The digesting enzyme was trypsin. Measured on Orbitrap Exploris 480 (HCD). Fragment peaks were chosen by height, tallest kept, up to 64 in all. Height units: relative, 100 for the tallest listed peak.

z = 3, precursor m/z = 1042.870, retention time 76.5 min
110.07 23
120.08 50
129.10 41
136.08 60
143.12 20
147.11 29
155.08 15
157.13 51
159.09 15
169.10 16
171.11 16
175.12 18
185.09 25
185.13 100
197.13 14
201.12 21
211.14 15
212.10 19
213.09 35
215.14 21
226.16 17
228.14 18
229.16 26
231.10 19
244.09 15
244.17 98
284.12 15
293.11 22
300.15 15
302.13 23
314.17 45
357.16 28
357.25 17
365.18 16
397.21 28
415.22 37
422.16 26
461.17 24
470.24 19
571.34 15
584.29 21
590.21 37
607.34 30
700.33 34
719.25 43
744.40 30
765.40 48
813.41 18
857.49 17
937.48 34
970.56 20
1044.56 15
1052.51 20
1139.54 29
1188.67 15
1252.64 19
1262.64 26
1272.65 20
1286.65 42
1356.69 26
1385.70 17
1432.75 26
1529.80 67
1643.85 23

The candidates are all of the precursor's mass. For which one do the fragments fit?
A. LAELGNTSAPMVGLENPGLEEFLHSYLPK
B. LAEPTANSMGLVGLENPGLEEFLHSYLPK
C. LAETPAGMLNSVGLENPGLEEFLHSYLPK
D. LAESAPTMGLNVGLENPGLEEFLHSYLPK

C

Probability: 99%
Fragment ions: imm. H 110.07, imm. F 120.08, y1-H2O 129.10, imm. Y 136.08, int(GL-CO) 143.12, y1 147.11, int(PG) 155.08, a2 157.13, int(PA) 169.10, int(GL) 171.11, b2 185.13, int(LP) 211.14, int(NP) 212.10, int(ET-H2O) 213.09, y2-H2O 226.16, int(LN) 228.14, int(ET) 231.10, int(EN) 244.09, y2 244.17, int(AET-H2O) 284.12, int(GLE) 300.15, int(AET) 302.13, b3 314.17, int(PAGM) 357.16, y3 357.25, b4-H2O 397.21, b4 415.22, int(PAGML) 470.24, int(PAGMLN) 584.29, y5 607.34, y6 744.40, y13++ 765.40, y14-H2O++ 813.41, y7 857.49, y10 1262.64, y23++ 1272.65, y25++ 1356.69, y12 1432.75, y13 1529.80, y14 1643.85